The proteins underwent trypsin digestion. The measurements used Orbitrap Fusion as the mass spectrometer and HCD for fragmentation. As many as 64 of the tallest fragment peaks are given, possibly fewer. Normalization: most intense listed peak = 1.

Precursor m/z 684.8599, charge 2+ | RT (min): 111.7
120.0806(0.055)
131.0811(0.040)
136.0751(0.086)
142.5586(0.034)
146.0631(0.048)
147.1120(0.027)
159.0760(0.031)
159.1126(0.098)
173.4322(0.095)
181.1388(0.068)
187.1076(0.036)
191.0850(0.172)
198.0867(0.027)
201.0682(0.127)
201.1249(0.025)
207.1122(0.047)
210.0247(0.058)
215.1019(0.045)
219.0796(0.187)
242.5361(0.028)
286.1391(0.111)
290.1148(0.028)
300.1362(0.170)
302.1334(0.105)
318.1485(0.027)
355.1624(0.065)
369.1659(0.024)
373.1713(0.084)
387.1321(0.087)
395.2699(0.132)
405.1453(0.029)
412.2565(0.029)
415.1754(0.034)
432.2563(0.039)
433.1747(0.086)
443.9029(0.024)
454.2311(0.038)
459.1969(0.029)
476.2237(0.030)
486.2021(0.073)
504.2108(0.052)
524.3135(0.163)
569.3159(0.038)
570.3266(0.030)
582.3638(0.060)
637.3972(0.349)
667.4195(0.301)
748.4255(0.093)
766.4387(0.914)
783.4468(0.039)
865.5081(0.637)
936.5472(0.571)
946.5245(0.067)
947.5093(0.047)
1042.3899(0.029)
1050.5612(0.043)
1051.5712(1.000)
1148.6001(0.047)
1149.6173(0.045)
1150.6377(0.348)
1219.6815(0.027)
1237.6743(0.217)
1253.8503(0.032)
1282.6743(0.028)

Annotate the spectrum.
181.1388 → y1 +R[Label:13C(6)]
395.2699 → y3 +TL
524.3135 → y4 +E
637.3972 → y5 +I
766.4387 → y6 +E
865.5081 → y7 +V
936.5472 → y8 +A
1051.5712 → y9 +D
1150.6377 → y10 +V
1237.6743 → y11 +S
219.0796 → b2 +MS
318.1485 → b3 +V
433.1747 → b4 +D
504.2108 → b5 +A
748.4255 → y6-H2O
201.0682 → b2-H2O
300.1362 → b3-H2O
486.2021 → b5-H2O
191.0850 → a2
159.1126 → int. SV-CO
187.1076 → int. SV
215.1019 → int. VD
286.1391 → int. VDA
302.1334 → int. SVD
373.1713 → int. SVDA

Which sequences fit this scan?
  MSVDAVEIETLR[Label:13C(6)] [99%]